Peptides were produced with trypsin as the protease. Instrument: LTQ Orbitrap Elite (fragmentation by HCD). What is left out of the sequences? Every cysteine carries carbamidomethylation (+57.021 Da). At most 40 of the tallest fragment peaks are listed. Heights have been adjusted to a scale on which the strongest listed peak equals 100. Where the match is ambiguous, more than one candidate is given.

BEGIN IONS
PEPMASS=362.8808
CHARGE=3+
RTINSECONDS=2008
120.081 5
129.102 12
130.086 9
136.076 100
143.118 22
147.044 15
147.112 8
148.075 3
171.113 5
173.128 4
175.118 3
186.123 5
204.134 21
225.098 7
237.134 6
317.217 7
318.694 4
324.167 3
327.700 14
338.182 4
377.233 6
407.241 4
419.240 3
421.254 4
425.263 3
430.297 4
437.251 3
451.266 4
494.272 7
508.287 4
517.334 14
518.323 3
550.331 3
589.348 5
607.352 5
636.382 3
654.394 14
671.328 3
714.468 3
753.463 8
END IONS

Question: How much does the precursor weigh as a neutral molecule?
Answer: That works out to 1085.621 Da: (m/z − 1.00728) × 3.

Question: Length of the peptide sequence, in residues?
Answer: Residue count: 10.

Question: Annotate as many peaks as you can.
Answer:
| m/z | ion |
|---|---|
| 147.11 | y1 |
| 204.13 | y2 |
| 317.22 | y3 |
| 430.30 | y4 |
| 517.33 | y5 |
| 654.39 | y6 |
| 327.70 | y6++ |
| 753.46 | y7 |
| 377.23 | y7++ |
| 129.10 | y1-H2O |
| 130.09 | y1-NH3 |
| 186.12 | y2-H2O |
| 636.38 | y6-H2O |
| 318.69 | y6-H2O++ |
| 425.26 | y8-NH3++ |
| 143.12 | internal GI-CO |
| 171.11 | internal GI |
| 225.10 | internal HS |
| 237.13 | internal VH |
| 324.17 | internal VHS |
| 338.18 | internal HSL |
| 407.24 | internal GIVH |
| 437.25 | internal IVHS |
| 451.27 | internal HSLI |
| 136.08 | imm(Y) |

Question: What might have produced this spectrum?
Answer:
1) YGIVHSLIGK: 99%

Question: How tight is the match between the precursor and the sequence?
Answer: Error in ppm: -2.5 (calculated m/z 362.8817).

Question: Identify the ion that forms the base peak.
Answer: m/z 136.076, ion imm(Y), the immonium ion of tyrosine.

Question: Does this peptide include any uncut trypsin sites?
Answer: Zero missed sites.